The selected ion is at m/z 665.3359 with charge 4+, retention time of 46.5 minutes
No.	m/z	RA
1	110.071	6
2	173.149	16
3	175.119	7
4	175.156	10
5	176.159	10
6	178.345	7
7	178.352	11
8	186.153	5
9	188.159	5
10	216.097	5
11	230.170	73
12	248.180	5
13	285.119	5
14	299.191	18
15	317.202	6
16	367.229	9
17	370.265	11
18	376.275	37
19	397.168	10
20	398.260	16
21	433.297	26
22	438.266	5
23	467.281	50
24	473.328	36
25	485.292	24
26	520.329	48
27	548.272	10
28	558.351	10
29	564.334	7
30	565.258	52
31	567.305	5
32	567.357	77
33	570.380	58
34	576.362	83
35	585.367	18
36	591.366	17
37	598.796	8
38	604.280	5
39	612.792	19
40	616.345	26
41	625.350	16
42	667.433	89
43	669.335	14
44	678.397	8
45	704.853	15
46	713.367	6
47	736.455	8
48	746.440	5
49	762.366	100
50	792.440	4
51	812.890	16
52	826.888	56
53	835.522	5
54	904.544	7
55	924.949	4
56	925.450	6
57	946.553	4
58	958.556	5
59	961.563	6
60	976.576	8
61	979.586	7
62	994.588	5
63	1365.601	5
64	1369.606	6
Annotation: imm. H at 110.07; int ASG at 216.10; cleaved tag at 230.17; b1 at 367.23; y1 at 376.28; y2 at 433.30; b2 at 438.27; y3 at 520.33; b7^2 at 548.27; b3 at 567.31; y4 at 591.37; b8-NH3^2 at 604.28; b8^2 at 612.79; b9^2 at 669.34; y5 at 678.40; b10^2 at 704.85; b11^2 at 762.37; y6 at 792.44; b12^2 at 826.89; b14-H2O^2 at 924.95; b14-H2O^2+i at 925.45
Interpretation: (tmt)-HAEQERDELADEITNSASGK(tmt) - 0.99
Modifications: a TMT 6/10/11-plex tag on the N-terminus and a TMT 6/10/11-plex tag on K20
Monoisotopic mass: 2657.3298 Da
Matched intensity: 37%
Protein match: Myosin-10 (MYH10, P35580)
Residues: 1705-1724
Neutral mass: 2657.314 Da
Residues the ladder does not order: Q4-D7, I13-T14

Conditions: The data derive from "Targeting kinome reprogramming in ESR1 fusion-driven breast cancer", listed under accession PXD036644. Organisms in this study: Homo sapiens and Mus musculus. Sample conditions: material: patient-derived xenograft tumor; clinical group: ER-positive breast cancer; fraction: 05. Protease for the digest: trypsin. Fragmentation was carried out by HCD, with LTQ Orbitrap as the instrument.